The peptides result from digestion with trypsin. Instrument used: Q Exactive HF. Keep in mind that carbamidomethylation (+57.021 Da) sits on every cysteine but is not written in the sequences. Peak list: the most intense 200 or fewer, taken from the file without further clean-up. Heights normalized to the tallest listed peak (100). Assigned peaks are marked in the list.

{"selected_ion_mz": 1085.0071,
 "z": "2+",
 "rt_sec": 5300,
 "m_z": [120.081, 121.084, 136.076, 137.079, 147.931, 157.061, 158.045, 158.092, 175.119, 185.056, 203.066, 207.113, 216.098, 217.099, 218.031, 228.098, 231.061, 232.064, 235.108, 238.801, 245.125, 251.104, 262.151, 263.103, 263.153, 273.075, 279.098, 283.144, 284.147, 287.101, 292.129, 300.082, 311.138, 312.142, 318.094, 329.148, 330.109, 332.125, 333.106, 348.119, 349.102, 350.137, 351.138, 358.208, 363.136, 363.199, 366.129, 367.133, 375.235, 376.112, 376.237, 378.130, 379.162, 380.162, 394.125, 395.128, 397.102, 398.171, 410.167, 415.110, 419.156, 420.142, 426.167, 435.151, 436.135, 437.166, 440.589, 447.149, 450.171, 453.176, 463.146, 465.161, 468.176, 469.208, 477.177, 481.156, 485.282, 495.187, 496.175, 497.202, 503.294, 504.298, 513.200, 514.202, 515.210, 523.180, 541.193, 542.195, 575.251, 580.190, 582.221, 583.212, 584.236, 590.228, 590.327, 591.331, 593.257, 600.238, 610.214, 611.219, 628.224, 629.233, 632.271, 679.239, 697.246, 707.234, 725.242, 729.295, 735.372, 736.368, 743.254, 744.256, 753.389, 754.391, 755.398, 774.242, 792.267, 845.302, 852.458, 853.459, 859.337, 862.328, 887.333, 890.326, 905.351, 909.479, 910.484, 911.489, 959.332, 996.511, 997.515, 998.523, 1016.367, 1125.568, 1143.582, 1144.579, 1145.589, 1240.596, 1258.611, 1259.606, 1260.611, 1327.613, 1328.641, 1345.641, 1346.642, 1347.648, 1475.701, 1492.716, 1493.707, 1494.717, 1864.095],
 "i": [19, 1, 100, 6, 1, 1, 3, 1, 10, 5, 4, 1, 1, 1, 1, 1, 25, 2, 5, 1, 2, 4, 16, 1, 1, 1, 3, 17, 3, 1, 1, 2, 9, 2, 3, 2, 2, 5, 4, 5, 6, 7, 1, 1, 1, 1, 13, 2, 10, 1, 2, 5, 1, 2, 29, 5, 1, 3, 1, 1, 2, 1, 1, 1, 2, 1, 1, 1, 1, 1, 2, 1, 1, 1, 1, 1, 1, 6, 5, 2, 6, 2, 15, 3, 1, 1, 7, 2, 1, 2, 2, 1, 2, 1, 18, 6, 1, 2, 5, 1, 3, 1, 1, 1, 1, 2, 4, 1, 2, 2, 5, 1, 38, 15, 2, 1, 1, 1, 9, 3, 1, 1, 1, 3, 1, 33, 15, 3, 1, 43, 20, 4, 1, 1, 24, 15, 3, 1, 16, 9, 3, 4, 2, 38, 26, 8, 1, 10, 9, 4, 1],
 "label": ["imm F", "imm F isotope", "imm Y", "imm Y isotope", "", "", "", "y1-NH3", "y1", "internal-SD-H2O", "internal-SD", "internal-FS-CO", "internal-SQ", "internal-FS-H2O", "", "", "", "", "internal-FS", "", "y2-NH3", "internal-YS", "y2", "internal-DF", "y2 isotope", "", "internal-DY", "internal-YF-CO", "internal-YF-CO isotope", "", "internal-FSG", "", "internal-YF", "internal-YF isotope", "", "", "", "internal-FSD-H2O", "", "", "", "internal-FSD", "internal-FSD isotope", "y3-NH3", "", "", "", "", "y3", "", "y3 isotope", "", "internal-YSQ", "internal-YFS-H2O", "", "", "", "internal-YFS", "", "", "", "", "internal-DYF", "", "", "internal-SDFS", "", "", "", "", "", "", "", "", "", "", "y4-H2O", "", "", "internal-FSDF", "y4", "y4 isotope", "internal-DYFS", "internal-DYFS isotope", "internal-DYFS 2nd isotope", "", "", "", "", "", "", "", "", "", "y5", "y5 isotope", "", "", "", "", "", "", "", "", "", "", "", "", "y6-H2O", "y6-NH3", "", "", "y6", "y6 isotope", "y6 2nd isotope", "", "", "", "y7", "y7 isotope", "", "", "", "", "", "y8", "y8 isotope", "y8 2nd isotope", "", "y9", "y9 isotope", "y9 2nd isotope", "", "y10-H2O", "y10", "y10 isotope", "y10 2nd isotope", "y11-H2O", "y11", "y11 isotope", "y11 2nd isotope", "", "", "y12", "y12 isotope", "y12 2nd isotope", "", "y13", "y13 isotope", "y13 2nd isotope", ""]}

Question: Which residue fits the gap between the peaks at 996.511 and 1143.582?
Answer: A difference of 147.071 is observed; it matches phenylalanine (F), residue mass 147.068.

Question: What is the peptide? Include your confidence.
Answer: QRNDYFSDFSGVYSQISR
Assignment confidence: 99%

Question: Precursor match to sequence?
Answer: Theoretical m/z = 1085.0034, thus error = +3.4 ppm.

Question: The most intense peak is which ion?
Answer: The peak at m/z 136.076 belongs to imm Y, i.e. the immonium ion of tyrosine.